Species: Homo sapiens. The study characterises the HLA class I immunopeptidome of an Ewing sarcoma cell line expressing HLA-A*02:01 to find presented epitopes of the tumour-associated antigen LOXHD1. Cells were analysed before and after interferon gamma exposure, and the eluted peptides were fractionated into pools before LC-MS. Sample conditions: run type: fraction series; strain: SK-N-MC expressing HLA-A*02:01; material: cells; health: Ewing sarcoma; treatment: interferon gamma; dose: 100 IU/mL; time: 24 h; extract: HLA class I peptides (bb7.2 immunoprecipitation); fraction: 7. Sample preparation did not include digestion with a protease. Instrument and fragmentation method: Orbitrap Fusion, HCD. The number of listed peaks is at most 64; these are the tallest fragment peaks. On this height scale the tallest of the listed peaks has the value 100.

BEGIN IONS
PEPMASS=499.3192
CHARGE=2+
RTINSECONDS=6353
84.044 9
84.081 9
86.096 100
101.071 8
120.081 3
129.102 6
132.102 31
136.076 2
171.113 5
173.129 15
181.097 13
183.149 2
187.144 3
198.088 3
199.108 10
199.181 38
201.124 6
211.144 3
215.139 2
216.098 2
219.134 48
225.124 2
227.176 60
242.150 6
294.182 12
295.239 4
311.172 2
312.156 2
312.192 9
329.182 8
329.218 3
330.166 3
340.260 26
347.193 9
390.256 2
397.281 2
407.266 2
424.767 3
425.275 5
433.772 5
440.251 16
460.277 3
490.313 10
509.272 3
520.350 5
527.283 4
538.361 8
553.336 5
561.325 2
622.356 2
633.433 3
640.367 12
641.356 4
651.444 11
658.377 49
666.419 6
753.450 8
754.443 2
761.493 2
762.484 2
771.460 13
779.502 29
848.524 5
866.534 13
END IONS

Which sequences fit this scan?
* LLLPTLQSI | firm

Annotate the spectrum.
- Imm-Q-NH3, 84.044
- Imm-L/I, 86.096
- Imm-Q, 101.071
- y1, 132.102
- internal PT-CO, 171.113
- internal PT-H2O, 181.097
- internal LP-CO, 183.149
- internal TL-CO, 187.144
- internal QS-H2O, 198.088
- internal PT, 199.108
- a2, 199.181
- y2-H2O, 201.124
- internal LP, 211.144
- internal TL, 215.139
- internal QS, 216.098
- y2, 219.134
- b2, 227.176
- internal LQ, 242.150
- internal LPT-H2O, 294.182
- internal LPT, 312.192
- y3-H2O, 329.182
- y3-NH3, 330.166
- b3, 340.260
- y3, 347.193
- internal LLPT, 425.275
- internal PTLQ, 440.251
- y4, 460.277
- precursor-H2O++, 490.313
- b5-H2O, 520.350
- internal PTLQS, 527.283
- b5, 538.361
- y5, 561.325
- b6-H2O, 633.433
- y6-H2O, 640.367
- y6-NH3, 641.356
- b6, 651.444
- y6, 658.377
- y7-H2O, 753.450
- b7-H2O, 761.493
- b7-NH3, 762.484
- y7, 771.460
- b7, 779.502
- b8-H2O, 848.524
- b8, 866.534

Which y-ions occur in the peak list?
y1, y2, y3, y4, y5, y6 and y7.

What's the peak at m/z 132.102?
m/z: 132.102 | Ion: y1 | Description: the last residue (I), charge 1+

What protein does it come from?
Hepatocyte nuclear factor 4-alpha (HNF4A, P41235), residues 339 to 347 (other genes whose proteins hold it: 1).

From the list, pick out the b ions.
b2, b3, b5, b6, b7 and b8.